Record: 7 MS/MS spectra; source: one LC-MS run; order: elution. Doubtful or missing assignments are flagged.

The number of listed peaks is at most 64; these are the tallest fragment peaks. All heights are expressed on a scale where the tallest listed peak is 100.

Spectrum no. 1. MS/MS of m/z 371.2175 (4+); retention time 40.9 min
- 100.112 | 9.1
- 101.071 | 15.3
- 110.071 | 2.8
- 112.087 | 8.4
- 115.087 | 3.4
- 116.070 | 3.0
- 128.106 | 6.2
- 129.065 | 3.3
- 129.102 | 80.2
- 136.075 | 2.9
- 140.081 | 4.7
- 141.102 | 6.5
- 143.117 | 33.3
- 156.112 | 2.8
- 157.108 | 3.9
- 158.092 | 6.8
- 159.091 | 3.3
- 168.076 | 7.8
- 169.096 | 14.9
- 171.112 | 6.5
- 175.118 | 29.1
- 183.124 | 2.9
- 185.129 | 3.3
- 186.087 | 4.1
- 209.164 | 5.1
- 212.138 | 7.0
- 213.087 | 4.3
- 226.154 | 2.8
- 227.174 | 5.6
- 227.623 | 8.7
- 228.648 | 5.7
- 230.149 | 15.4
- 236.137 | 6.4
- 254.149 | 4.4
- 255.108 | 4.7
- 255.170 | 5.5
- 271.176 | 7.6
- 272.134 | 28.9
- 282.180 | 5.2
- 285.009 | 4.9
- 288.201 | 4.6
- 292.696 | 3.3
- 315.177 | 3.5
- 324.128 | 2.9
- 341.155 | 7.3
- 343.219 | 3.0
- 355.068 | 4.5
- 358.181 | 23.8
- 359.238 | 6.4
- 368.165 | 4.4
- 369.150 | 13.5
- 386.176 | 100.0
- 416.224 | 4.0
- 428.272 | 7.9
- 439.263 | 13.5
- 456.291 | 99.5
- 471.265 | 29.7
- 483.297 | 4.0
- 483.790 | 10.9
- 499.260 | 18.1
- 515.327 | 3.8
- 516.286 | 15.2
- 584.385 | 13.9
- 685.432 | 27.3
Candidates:
  RDNIQGITKPAIR (confident)
Fragment ions:
- b3, 386.176
- y4, 456.291
- int(GI-CO), 143.117
- a4, 471.265
- y1, 175.118
- b2, 272.134
- y6, 685.432
- a3, 358.181
- b4, 499.260
- int(TK), 230.149
- imm(Q), 101.071
- int(PA), 169.096
- y5, 584.385
- b3-NH3, 369.150
- y4-NH3, 439.263
- y9-NH3(2+), 483.790
- imm(R-NH3), 112.087
- y8(2+), 428.272
- y2-NH3, 271.176
- int(TK-H2O), 212.138
- y1-NH3, 158.092
- int(PA-CO), 141.102
- int(GI), 171.112
- y3, 359.238
- y4(2+), 228.648
- int(PAI), 282.180
- b2-NH3, 255.108
- y2, 288.201
- b3-H2O, 368.165
- int(QG), 186.087
- y9-H2O(2+), 483.297
- y1-H2O, 157.108
- int(AI), 185.129
- y5(2+), 292.696
- y6(2+), 343.219
- int(KP), 226.154

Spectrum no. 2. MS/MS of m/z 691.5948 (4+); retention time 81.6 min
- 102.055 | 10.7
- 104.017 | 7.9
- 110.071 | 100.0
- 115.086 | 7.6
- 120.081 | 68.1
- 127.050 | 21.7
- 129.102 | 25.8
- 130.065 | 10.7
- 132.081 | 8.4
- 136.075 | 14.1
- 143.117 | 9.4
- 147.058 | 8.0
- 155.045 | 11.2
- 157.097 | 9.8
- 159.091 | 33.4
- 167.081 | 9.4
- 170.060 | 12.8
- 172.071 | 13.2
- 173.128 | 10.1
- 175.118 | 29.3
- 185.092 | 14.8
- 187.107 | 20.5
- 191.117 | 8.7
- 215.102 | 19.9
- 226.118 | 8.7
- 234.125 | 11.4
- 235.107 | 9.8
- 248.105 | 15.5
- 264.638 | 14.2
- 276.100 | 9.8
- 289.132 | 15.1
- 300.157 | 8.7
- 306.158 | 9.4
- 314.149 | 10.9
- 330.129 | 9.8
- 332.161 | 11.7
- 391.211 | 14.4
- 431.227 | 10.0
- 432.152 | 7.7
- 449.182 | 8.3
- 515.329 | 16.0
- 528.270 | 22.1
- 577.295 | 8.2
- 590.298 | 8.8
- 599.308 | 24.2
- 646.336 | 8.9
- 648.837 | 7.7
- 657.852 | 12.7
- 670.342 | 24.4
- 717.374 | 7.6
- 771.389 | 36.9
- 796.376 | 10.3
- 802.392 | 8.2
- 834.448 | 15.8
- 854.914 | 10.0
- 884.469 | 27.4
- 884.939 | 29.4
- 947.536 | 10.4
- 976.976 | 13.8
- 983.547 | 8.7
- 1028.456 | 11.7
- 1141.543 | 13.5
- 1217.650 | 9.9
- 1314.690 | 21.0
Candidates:
  GNPGSHFC[+71.0371]GGTLIHPSFVLTAAHCLR (doubtful)
Fragment ions:
- imm(H), 110.071
- imm(F), 120.081
- y7, 771.389
- y1, 175.118
- y8, 884.469
- y6, 670.342
- y5, 599.308
- y4, 528.270
- y12, 1314.690
- int(PS), 185.092
- y3, 391.211
- y4(2+), 264.638
- b2, 172.071
- y12(2+), 657.852
- int(PSF), 332.161
- b2-NH3, 155.045
- int(PSF-H2O), 314.149
- int(PSFV), 431.227
- y11, 1217.650
- int(SF), 235.107
- int(PS-CO), 157.097
- int(PS-H2O), 167.081
- y5(2+), 300.157
- y9, 983.547
- y13-H2O(2+), 717.374

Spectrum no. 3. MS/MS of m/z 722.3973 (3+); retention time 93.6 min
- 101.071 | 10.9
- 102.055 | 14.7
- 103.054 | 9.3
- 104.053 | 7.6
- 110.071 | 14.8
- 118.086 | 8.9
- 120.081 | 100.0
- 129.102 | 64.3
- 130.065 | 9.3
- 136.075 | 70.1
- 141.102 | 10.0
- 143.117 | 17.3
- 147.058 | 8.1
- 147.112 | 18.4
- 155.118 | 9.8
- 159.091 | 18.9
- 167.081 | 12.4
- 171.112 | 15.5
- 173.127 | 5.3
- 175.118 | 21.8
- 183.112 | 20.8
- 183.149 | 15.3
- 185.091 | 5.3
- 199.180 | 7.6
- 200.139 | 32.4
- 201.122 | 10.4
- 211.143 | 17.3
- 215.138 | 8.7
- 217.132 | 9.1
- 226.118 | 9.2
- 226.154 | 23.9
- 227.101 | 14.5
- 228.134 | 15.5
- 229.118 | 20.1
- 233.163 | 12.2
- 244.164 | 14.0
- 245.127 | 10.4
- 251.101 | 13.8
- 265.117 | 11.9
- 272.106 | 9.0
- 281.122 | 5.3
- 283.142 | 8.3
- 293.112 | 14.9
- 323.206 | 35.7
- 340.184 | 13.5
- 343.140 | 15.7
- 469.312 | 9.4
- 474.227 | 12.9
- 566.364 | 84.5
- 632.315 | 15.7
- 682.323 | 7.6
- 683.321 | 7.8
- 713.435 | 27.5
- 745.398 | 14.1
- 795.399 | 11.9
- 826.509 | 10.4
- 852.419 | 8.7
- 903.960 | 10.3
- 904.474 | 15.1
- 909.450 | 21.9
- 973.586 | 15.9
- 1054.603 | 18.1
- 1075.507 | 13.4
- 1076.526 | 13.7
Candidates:
  C[+71.0371]PAPELLGGPSVFLFPPKPK (leaning)
Fragment ions:
- imm(F), 120.081
- y5, 566.364
- y1-H2O, 129.102
- int(PPK), 323.206
- y6, 713.435
- y2-H2O, 226.154
- b9, 909.450
- y1, 147.112
- y8, 973.586
- b3, 343.140
- int(LGG), 228.134
- imm(E), 102.055
- y2, 244.164
- int(PEL), 340.184
- b11-H2O, 1075.507
- b7, 795.399
- y7, 826.509
- y4, 469.312
- b2, 272.106
- b8, 852.419
- a1, 147.058
- b6, 682.323

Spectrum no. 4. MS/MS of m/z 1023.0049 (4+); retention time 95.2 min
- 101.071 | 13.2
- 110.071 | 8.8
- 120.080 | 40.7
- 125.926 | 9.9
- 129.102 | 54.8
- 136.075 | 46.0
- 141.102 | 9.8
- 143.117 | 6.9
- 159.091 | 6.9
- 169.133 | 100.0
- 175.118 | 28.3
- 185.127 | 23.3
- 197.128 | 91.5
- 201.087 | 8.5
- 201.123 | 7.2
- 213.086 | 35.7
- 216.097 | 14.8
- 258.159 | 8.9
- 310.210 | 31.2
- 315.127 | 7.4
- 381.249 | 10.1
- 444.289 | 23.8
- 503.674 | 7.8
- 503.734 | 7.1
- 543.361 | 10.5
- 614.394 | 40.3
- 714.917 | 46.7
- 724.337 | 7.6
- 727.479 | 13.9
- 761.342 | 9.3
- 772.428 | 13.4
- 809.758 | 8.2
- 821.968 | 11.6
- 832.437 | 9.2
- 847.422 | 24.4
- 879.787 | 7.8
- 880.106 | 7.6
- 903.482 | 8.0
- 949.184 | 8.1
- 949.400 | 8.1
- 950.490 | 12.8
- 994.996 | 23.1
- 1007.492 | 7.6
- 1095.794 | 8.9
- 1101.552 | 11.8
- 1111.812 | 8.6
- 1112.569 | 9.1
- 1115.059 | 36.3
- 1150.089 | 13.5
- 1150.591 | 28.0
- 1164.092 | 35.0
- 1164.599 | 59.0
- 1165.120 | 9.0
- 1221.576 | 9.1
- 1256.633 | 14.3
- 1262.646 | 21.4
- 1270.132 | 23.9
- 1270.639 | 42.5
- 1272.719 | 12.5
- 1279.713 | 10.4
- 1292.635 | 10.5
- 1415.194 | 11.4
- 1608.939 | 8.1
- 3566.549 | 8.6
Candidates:
  CGLVPVLAENYKSQQSSDPDPNCVDRPVEGYLAVAVVR via the M+1 peak (doubtful)
  CGLVPVLAEN[+0.9840]YKSQQSSDPDPNCVDRPVEGYLAVAVVR (doubtful)
  CGLVPVLAENYKSQQSSDPDPN[+0.9840]CVDRPVEGYLAVAVVR (doubtful)
Fragment ions, taking the likeliest candidate:
- y13(2+), 714.917
- imm(Y), 136.075
- b12-NH3, 1270.639
- y6, 614.394
- int(LVP), 310.210
- y1, 175.118
- y4, 444.289
- y7, 727.479
- y14(2+), 772.428
- imm(Q), 101.071
- y12, 1272.719
- y15(2+), 821.968
- y5, 543.361
- int(PVLA), 381.249
- int(AEN), 315.127

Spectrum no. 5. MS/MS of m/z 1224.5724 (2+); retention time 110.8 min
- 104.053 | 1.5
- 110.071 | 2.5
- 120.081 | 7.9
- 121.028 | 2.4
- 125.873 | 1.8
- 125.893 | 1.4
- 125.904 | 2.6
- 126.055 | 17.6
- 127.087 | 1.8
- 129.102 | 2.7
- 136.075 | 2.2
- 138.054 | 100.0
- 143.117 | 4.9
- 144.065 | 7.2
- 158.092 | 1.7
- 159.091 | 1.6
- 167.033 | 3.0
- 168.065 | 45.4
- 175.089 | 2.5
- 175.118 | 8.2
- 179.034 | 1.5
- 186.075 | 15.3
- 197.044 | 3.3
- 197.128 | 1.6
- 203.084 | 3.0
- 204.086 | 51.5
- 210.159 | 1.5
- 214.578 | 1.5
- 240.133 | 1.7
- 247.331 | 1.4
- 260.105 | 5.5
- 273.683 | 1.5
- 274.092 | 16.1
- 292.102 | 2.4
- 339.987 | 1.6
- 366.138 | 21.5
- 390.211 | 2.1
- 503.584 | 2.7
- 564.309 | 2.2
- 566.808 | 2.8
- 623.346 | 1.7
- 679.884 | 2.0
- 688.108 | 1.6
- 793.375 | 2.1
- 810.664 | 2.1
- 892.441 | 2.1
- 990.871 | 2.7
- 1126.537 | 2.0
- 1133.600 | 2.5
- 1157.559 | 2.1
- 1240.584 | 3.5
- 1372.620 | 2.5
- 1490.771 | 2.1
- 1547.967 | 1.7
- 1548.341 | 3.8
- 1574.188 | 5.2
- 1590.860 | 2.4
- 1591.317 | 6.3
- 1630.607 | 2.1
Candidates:
  DTGISSKAM[+15.9949]GIMNSFVNDIFER (tentative)
  DTGISSKAMGIM[+15.9949]NSFVNDIFER (doubtful)
Fragment ions, taking the likeliest candidate:
- y1, 175.118
- imm(F), 120.081
- y10, 1240.584
- y4, 564.309
- y6, 793.375
- y7, 892.441
- y9, 1126.537
- y1-NH3, 158.092
- imm(M), 104.053

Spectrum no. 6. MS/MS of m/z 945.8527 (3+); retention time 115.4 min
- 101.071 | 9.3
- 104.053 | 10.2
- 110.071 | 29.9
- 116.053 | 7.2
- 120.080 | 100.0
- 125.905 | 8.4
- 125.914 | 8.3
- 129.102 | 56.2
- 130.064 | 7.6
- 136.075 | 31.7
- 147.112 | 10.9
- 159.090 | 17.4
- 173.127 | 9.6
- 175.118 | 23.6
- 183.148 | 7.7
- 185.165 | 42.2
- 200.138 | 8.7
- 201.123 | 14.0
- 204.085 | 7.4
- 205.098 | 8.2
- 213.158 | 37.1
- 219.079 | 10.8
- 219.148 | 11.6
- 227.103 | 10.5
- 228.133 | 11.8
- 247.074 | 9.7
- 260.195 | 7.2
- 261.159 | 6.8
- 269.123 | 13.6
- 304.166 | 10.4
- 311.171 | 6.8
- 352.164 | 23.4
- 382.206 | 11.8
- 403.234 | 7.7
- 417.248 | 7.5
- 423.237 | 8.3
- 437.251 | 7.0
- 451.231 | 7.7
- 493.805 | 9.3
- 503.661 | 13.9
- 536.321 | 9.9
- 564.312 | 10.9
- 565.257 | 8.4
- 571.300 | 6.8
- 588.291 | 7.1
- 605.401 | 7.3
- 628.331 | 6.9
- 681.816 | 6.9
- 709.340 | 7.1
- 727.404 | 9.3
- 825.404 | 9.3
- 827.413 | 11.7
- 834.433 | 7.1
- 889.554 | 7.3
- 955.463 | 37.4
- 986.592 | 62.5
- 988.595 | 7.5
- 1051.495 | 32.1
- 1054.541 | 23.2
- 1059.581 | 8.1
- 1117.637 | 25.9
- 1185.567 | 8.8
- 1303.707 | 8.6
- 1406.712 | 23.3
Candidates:
  VLFGFVPETKEELQVMPGNIVFVLK via the M+2 peak (leaning)
  VLFGFVPETKEELQ[+0.9840]VMPGNIVFVLK via the M+1 peak (doubtful)
Fragment ions, taking the likeliest candidate:
- imm(F), 120.080
- y9, 986.592
- y1-H2O, 129.102
- a2, 185.165
- b2, 213.158
- y10, 1117.637
- int(FGF), 352.164
- int(PGN), 269.123
- int(PGNI), 382.206
- b5, 564.312
- y1, 147.112
- int(GFV), 304.166
- imm(M), 104.053
- a5, 536.321
- imm(Q), 101.071
- y9(2+), 493.805
- int(FGFV), 451.231
- b4, 417.248
- y8, 889.554
- y5, 605.401
- y2, 260.195

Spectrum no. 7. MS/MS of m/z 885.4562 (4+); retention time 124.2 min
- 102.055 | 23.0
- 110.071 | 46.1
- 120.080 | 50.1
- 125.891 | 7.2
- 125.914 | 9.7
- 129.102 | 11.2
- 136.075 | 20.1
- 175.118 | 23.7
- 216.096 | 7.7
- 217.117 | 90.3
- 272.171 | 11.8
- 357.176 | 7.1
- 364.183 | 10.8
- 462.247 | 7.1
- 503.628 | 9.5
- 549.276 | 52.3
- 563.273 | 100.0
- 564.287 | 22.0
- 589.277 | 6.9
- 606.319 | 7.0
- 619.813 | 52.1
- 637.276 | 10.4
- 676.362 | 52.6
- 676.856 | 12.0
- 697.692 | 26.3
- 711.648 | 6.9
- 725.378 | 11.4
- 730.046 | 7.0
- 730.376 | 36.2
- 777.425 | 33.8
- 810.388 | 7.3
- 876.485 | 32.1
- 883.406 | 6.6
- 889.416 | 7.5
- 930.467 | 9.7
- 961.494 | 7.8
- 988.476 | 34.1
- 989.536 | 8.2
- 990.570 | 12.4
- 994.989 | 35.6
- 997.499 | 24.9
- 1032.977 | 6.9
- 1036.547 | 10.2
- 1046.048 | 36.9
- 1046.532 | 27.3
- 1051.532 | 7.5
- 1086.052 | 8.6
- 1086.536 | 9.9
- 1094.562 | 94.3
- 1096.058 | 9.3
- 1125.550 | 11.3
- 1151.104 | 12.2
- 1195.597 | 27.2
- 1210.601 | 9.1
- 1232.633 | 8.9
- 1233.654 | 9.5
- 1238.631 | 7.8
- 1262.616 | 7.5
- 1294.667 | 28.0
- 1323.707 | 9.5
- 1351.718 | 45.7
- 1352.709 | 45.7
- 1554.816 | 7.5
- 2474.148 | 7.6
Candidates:
  SGNTFRPEVHLLPPPSEELALNELVTLTCLAR with a sodium ion in place of a proton (+21.982 Da); the site is not settled (tentative)
Fragment ions:
- b10(2+), 563.273
- y20(2+), 1094.562
- b12(2+), 676.362
- b11(2+), 619.813
- imm(F), 120.080
- imm(H), 110.071
- b12, 1351.718
- y19(2+), 1046.048
- b9, 988.476
- y7, 777.425
- y8, 876.485
- y18(2+), 997.499
- y1, 175.118
- imm(E), 102.055
- y21(2+), 1151.104
- b10, 1125.550
- a12, 1323.707
- y20-NH3(2+), 1086.052
- b11, 1238.631
- int(NT), 216.096
- b8, 889.416
- int(LNE), 357.176
- y4, 462.247

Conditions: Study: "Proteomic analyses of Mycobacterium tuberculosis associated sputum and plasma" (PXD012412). The study's record names Mycobacterium tuberculosis and Homo sapiens. Sample conditions: extract: FASP tryptic digest. For digestion, trypsin was used. Spectra from Q Exactive, fragmentation method HCD.